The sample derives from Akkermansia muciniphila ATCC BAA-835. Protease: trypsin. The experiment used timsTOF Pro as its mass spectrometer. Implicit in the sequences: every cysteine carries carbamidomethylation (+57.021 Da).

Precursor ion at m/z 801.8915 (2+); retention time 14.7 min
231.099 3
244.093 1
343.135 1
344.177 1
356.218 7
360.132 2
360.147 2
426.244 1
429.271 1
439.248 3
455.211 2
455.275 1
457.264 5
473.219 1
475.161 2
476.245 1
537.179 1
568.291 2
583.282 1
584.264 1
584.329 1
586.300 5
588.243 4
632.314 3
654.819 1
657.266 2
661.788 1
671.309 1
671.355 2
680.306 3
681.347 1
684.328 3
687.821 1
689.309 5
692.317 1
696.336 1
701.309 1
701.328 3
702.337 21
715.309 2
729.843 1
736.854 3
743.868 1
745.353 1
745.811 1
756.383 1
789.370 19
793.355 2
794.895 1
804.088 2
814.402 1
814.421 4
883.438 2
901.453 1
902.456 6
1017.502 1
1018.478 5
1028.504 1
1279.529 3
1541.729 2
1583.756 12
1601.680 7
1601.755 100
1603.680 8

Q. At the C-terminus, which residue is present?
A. Arginine (R)

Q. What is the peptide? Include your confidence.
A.
#1 ILETEDLSPEEATR	99%

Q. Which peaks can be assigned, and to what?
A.
mz,ion
476.245,y4
702.337,y6
789.370,y7
902.456,y8
1017.502,y9
745.353,y13++
356.218,b3
457.264,b4
586.300,b5
701.328,b6
814.421,b7
901.453,b8
684.328,y6-H2O
680.306,y12-NH3++
736.854,y13-NH3++
439.248,b4-H2O
568.291,b5-H2O
883.438,b8-H2O
429.271,a4

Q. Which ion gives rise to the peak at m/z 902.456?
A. The identity of the m/z 902.456 peak is y8: the last 8 residues (LSPEEATR), charge 1+.